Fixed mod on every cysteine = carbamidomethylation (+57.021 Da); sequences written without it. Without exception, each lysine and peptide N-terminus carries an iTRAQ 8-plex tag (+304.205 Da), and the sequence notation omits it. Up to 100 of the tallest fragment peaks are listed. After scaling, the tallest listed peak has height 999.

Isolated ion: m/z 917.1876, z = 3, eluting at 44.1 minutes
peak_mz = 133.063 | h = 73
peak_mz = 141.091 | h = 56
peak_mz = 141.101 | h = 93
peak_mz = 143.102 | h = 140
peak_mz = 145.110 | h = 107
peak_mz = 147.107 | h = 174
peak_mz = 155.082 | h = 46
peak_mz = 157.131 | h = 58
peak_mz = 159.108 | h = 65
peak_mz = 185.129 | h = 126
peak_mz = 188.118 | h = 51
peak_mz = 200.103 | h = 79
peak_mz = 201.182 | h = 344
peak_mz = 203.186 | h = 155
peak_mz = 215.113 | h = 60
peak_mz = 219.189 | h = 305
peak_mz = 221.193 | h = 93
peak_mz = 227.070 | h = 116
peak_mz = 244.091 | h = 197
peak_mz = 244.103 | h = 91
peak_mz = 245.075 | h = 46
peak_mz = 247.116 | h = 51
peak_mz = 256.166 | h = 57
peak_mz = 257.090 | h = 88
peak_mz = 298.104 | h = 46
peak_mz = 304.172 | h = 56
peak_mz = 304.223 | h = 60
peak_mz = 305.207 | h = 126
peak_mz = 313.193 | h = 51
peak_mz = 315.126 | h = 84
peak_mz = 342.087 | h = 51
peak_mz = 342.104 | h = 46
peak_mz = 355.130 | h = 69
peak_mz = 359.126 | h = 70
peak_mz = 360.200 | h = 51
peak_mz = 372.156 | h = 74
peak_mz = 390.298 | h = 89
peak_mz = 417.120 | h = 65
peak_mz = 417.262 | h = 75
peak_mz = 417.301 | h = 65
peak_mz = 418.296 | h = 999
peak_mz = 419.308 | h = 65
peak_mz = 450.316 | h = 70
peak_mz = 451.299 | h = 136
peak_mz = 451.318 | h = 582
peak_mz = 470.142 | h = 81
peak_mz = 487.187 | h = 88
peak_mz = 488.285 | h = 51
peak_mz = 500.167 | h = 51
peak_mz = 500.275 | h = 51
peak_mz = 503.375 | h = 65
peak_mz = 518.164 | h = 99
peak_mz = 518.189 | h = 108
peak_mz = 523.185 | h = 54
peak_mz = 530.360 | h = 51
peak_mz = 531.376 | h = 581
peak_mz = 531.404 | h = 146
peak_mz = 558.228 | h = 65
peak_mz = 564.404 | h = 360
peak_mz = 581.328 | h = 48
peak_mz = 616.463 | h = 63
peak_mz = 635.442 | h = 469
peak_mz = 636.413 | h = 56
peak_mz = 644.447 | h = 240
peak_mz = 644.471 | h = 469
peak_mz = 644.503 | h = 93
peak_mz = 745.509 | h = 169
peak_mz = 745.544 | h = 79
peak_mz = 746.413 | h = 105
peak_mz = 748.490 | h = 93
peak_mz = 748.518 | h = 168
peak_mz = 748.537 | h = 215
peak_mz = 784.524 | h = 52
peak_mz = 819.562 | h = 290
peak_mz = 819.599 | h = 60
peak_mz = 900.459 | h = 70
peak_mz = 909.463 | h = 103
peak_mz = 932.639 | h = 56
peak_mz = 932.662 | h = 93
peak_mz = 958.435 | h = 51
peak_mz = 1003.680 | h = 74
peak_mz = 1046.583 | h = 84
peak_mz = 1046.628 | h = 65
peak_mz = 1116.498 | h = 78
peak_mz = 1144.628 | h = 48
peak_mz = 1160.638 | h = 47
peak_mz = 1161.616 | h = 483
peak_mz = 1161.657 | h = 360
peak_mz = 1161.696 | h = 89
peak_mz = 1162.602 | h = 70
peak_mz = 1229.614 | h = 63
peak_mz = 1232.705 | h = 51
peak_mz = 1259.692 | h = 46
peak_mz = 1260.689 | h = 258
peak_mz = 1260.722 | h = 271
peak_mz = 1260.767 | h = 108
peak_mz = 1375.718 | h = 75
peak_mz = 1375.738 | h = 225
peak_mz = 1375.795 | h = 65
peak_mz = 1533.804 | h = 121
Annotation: b1 (418.296), y1 (451.318), b2 (531.376), b8 (1161.616), y3 (635.442), b3 (644.471), y2 (564.404), y5 (819.562), b9 (1260.689), internal DQ (244.091), b4 (745.509), y4 (748.518), internal AL (185.129), a1 (390.298), internal DQA (315.126), b7 (1046.583), internal QA (200.103), b10 (1375.718), y7 (1003.680), internal GDED (417.120), a3 (616.463), internal AL-CO (157.131), internal ALA (256.166), y6 (932.639), b5-H2O (784.524), a9 (1232.705), internal DE (245.075)
Best hit: IIITGDEDVDQDQALALAIK (prob. 0.99)
Mods: only the fixed ones
Chemical formula: C107[13C]14H205N29[15N]2O40
Calculated mass: 2748.5370 Da
Error: +1.4 ppm
Share of listed intensity explained: 46%
Bond coverage: 15 of 19
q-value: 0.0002
From protein: FERM domain-containing protein (EPB41L1, A0ABI7ZQX0)
Protein positions: 1558-1577
Species: Felis catus

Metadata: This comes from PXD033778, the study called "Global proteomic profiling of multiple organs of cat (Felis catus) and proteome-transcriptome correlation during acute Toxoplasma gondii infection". The origin of the sample is Felis catus. The sample: time: 7 days post-infection. Digestion enzyme: trypsin. Acquired on TripleTOF 5600.